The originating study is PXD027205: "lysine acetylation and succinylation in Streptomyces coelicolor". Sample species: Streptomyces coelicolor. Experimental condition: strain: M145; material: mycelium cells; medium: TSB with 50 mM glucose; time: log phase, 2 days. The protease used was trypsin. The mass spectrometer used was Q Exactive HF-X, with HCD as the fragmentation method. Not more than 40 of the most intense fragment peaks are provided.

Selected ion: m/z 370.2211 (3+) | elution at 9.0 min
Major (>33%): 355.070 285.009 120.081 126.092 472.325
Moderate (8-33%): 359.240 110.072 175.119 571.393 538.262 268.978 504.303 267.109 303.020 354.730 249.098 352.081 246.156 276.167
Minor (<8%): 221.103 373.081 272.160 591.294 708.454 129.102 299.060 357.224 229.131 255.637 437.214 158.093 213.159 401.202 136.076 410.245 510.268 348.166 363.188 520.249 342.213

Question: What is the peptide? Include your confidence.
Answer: TK[Acetyl]EHVLLAR (0.99)

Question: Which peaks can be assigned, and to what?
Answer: 126.092 imm(K(ac)-NH3), 472.325 y4, 359.240 y3, 110.072 imm(H), 175.119 y1, 571.393 y5, 538.262 b4, 504.303 y8^2, 354.730 y6^2, 246.156 y2, 272.160 b2, 708.454 y6, 229.131 y2-NH3, 437.214 int. K[Acetyl]EH, 158.093 y1-NH3, 401.202 b3, 410.245 y7-H2O^2, 510.268 a4, 520.249 b4-H2O, 342.213 y3-NH3

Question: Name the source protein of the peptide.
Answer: Elongation factor Tu-1 (tuf1, P40174), residues 118 to 126.

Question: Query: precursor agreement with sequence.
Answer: Computed m/z 370.2206, giving +1.3 ppm error.

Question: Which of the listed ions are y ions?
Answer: y1, y2, y3, y4, y5, y6 and y8.

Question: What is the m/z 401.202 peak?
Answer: m/z 401.202 is labelled b3, which refers to the first 3 residues (TKE), charge 1+.